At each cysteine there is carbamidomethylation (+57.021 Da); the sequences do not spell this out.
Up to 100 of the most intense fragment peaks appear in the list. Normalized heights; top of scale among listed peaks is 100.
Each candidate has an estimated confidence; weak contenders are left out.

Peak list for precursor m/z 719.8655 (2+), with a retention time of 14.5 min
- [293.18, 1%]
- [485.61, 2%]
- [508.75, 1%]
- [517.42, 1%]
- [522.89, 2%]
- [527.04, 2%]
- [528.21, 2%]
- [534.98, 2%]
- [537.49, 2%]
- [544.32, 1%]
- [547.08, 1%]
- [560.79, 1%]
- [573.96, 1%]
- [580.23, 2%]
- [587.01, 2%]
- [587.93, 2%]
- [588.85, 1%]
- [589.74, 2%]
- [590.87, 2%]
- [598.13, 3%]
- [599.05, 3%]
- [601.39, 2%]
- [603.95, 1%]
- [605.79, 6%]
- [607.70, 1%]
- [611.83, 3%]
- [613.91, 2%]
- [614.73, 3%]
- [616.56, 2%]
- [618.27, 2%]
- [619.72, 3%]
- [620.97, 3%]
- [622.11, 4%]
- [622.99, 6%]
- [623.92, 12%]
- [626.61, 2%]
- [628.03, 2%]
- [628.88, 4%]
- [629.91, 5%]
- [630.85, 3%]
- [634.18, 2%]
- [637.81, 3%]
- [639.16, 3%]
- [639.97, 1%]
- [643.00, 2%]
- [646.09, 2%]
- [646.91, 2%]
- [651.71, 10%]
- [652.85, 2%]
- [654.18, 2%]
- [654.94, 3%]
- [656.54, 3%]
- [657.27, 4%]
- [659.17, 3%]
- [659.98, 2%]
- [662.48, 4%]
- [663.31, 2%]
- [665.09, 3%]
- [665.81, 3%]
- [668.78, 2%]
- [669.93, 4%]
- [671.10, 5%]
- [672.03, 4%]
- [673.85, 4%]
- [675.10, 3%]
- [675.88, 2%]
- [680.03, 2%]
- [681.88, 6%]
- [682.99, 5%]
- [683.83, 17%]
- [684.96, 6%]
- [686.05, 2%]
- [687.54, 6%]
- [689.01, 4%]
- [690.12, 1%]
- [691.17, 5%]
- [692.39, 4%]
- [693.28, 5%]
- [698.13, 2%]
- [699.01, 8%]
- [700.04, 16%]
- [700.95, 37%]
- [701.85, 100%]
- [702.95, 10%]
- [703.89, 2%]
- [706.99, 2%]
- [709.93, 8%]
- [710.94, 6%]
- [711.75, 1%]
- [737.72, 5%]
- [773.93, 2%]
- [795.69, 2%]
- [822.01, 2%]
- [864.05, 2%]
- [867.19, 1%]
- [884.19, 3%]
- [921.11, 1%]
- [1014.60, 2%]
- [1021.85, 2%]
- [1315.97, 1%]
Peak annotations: b5-NH3 622.11 | b5 639.16 | y9 1014.60 | b5+i 639.97
Match: NFYVDGHKPKPH, 0.60
Measured neutral mass: 1437.716 Da

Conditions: The sample material stems from Chlamydomonas reinhardtii. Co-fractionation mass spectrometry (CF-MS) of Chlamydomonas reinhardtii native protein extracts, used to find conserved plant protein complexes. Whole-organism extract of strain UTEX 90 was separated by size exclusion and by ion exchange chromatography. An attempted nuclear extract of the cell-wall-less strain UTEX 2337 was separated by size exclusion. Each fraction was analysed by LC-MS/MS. Protease for the digest: trypsin. Fragmented using CID. The fragment scans are low resolution (about ±0.5 m/z).